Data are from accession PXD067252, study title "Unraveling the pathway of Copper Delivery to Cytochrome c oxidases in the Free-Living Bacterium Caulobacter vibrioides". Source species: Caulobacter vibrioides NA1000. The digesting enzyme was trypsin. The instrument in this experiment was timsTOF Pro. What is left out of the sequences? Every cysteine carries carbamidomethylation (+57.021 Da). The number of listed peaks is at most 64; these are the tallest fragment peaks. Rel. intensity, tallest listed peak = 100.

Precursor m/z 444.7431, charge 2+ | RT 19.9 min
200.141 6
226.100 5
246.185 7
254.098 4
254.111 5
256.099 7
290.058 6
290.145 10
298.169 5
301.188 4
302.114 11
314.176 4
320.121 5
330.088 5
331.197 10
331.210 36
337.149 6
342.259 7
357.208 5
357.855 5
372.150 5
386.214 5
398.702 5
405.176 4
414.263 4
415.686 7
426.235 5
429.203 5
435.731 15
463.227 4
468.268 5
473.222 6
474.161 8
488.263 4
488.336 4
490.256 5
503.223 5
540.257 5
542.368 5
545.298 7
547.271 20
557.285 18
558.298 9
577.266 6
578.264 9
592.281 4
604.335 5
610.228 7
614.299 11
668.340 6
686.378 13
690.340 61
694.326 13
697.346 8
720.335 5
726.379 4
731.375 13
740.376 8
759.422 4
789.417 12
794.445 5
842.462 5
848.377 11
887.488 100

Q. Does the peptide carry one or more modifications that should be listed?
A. No, nothing to report.

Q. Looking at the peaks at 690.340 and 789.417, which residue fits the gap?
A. The spacing comes out at 99.077. That corresponds to valine (V), residue mass 99.068.

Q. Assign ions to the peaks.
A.
290.145: y2 +DR
405.176: y3 +D
577.266: y5 +AT
690.340: y6 +L
789.417: y7 +V
386.214: y7-H2O++
435.731: parent-H2O++

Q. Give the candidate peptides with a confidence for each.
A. VVLATDDR
Posterior probability: 0.99
Competing matches: -

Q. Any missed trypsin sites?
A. Zero missed sites.

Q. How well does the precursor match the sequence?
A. The error is +0.5 ppm relative to the theoretical m/z of 444.7429.

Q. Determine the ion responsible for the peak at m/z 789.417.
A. That's y7 at m/z 789.417, in other words the last 7 residues (VLATDDR), charge 1+.

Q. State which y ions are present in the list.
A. y2, y3, y5, y6 and y7.